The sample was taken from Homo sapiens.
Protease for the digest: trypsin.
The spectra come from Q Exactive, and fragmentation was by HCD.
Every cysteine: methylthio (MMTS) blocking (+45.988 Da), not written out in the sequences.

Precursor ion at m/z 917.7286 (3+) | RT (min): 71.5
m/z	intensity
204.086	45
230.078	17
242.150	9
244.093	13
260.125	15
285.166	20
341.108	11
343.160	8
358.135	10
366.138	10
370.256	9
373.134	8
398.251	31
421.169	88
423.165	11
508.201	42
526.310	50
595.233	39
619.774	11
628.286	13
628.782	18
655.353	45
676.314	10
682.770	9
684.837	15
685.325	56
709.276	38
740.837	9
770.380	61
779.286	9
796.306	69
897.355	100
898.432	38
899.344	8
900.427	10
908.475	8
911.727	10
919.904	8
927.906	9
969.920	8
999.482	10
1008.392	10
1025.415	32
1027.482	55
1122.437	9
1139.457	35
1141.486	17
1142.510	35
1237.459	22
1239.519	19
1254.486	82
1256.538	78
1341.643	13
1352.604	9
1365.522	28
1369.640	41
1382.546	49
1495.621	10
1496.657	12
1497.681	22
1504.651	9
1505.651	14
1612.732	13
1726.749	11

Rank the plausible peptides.
RQLQEDQEN(+0.98)NLQDNQTSNSSPCR
Confidence in the match: secure, 98%

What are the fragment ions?
230.08 [internal N(+0.98)N] | 242.15 [internal QL] | 244.09 [internal DQ] | 285.17 [b2] | 343.16 [internal N(+0.98)NL] | 358.14 [internal QDN] | 370.26 [a3] | 373.13 [internal QED] | 398.25 [b3] | 421.17 [y3] | 508.20 [y4] | 526.31 [b4] | 595.23 [y5] | 619.77 [b10-H2O^2] | 628.78 [b10^2] | 655.35 [b5] | 676.31 [b11-H2O^2] | 682.77 [y12-H2O^2] | 685.33 [b11^2] | 709.28 [y6] | 740.84 [b12-NH3^2] | 770.38 [b6] | 779.29 [y7-NH3] | 796.31 [y7] | 897.36 [y8] | 898.43 [b7] | 911.73 [prec-H2O^3] | 927.91 [b15^2] | 969.92 [b16-NH3^2] | 999.48 [a8] | 1008.39 [y9-NH3] | 1025.42 [y9] | 1027.48 [b8] | 1122.44 [y10-NH3] | 1139.46 [y10] | 1142.51 [b9] | 1237.46 [y11-NH3] | 1239.52 [b10-NH3] | 1254.49 [y11] | 1256.54 [b10] | 1341.64 [a11] | 1352.60 [b11-NH3] | 1365.52 [y12-NH3] | 1369.64 [b11] | 1382.55 [y12] | 1495.62 [y13] | 1497.68 [b12] | 1612.73 [b13] | 1726.75 [b14]

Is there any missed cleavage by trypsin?
1 in total, after R1.

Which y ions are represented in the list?
y3, y4, y5, y6, y7, y8, y9, y10, y11, y12 and y13.